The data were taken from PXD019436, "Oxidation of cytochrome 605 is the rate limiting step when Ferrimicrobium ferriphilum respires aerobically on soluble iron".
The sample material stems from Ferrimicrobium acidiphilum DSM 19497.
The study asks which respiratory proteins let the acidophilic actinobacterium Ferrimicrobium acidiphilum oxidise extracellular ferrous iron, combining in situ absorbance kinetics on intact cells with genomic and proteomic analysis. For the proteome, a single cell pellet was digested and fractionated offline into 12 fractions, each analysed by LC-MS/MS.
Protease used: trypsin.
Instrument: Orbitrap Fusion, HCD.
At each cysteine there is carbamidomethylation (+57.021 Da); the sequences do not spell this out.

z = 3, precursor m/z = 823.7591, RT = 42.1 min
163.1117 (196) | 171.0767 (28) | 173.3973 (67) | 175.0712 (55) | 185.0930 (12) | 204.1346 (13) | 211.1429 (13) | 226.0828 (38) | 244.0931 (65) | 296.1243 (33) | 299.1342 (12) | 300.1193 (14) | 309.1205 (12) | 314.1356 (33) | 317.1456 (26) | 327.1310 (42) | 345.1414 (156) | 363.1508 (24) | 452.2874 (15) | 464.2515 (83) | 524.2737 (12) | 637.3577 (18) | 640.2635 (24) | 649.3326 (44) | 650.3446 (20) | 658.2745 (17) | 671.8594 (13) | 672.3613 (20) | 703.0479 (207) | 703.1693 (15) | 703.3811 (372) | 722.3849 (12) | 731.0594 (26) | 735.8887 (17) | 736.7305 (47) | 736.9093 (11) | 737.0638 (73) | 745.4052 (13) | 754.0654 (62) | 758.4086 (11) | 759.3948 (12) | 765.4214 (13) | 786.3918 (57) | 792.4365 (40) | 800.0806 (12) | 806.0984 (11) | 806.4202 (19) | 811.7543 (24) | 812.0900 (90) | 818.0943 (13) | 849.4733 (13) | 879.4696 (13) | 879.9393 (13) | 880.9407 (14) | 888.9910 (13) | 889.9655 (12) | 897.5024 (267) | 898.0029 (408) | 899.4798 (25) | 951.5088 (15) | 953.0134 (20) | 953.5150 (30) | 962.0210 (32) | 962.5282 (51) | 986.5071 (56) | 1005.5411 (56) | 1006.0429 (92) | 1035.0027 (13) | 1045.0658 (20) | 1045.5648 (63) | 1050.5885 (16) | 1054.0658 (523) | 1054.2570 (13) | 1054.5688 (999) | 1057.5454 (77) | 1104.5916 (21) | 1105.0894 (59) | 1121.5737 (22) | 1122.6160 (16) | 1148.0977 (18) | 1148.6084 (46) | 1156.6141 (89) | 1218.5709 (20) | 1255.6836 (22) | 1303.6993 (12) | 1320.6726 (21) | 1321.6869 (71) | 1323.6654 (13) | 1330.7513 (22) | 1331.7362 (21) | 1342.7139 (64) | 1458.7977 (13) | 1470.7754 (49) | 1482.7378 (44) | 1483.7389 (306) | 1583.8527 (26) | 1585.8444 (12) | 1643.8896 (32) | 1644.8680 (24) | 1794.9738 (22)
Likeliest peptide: SSSTPSQ(deam)PIIQSVVASIHGQPYGK, probability 90%
Modifications: deamidation on Q7
Share of listed intensity explained: 62%
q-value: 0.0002
Species: Ferrimicrobium acidiphilum
Observed mass: 2468.255 Da
Fragment annotation: 204.1346 -> y2 | 464.2515 -> y4 | 649.3326 -> y6 | 786.3918 -> y7 | 899.4798 -> y8 | 986.5071 -> y9 | 1057.5454 -> y10 | 1156.6141 -> y11 | 1255.6836 -> y12 | 1342.7139 -> y13 | 671.8594 -> y13(2+) | 1470.7754 -> y14 | 735.8887 -> y14(2+) | 1583.8527 -> y15 | 792.4365 -> y15(2+) | 897.5024 -> y17(2+) | 962.0210 -> y18(2+) | 1005.5411 -> y19(2+) | 1054.0658 -> y20(2+) | 1104.5916 -> y21(2+) | 736.7305 -> y21(3+) | 1148.0977 -> y22(2+) | 175.0712 -> b2 | 363.1508 -> b4 | 888.9910 -> y17-17(2+) | 953.0134 -> y18-18(2+) | 953.5150 -> y18-17(2+) | 1045.0658 -> y20-18(2+) | 244.0931 -> b3-18 | 345.1414 -> b4-18 | 658.2745 -> b7-18 | 818.0943 -> precursor-17(3+) | 296.1243 -> int PSQ(deam)-18 | 314.1356 -> int PSQ(deam) | 452.2874 -> int PIIQ | 524.2737 -> int PSQ(deam)PI | 637.3577 -> int PSQ(deam)PII | 672.3613 -> y13(2+)+i | 737.0638 -> y21(3+)+i | 898.0029 -> y17(2+)+i | 962.5282 -> y18(2+)+i | 1006.0429 -> y19(2+)+i | 1054.5688 -> y20(2+)+i | 1148.6084 -> y22(2+)+i